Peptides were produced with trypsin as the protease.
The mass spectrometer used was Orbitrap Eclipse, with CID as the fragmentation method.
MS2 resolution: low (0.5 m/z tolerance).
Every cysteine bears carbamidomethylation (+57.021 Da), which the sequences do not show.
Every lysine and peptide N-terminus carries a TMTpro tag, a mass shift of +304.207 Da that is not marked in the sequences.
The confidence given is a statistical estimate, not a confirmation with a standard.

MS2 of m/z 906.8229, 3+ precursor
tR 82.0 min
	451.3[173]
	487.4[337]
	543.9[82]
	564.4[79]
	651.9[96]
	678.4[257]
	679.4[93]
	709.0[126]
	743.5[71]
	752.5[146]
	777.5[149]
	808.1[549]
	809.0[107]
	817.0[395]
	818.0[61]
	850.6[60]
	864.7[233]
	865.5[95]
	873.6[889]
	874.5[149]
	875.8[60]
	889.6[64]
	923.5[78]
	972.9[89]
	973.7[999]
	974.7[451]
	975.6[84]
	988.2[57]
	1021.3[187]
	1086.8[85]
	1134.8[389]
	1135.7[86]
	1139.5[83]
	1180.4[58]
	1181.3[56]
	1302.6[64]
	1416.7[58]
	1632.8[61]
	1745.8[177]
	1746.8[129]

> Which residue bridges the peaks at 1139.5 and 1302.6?
A residue mass of 163.1, that of tyrosine (Y), matches the observed gap of 163.1.

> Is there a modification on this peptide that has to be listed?
None.

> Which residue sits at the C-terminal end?
Lysine, K.

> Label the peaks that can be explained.
973.7 = y6+, 873.6 = b13++, 808.1 = b12-H2O++, 974.7 = y6+ isotope, 817.0 = b12++, 1134.8 = b18++, 487.4 = y6++, 678.4 = y3+, 864.7 = b13-H2O++, 1021.3 = b16++, 1745.8 = b13+, 451.3 = y1+, 777.5 = y4+, 752.5 = b11++, 1746.8 = b13+ isotope, 709.0 = b10++ or y10++, 651.9 = y9++ or b9++, 679.4 = y3+ isotope, 1086.8 = y7+, 1139.5 = b8+, 543.9 = y7++, 923.5 = b6+, 743.5 = b11-H2O++, 889.6 = y13-H2O++, 1302.6 = b9+, 1632.8 = b12+, 1416.7 = b10+

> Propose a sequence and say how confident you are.
1. TTGLDMSEYNSEIPVVNLK | near certain

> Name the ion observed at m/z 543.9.
Ion: y7++. m/z: 543.9. Corresponds to the last 7 residues (IPVVNLK), charge 2+.